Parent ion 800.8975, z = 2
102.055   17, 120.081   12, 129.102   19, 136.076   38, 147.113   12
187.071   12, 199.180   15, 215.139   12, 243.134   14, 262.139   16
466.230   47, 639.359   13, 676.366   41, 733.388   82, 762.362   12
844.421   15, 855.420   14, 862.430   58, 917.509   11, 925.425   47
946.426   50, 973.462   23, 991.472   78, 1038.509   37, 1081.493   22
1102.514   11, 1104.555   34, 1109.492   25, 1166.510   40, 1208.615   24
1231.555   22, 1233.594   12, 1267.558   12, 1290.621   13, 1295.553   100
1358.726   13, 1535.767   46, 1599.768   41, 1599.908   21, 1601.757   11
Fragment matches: 102.055 [immonium E]; 120.081 [immonium F]; 129.102 [y1-H2O]; 136.076 [immonium Y]; 147.113 [y1]; 676.366 [b7]; 762.362 [y7]; 925.425 [y8]; 1038.509 [y9]; 1208.615 [y11]
Sequence: STGFGLIYDSVENAK
Estimated confidence: probable, 90%
Formula: C71H109N17O25; Mass error: +1.5 ppm; Cleavages seen: 5 of 14; Measured neutral mass: 1599.780 Da

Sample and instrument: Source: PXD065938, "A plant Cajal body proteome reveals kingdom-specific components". Material from Nicotiana benthamiana was analysed. Experimental condition: material: leaf nuclear fractions and isolated Cajal bodies; extract: fluorescence-activated sorted nuclei and particles, crosslink reversed; method: label-free, Orbitrap Exploris 480, top20 HCD; pooled peak list. Protease: trypsin. Charge deconvolution was applied to those fragments whose charge was readable.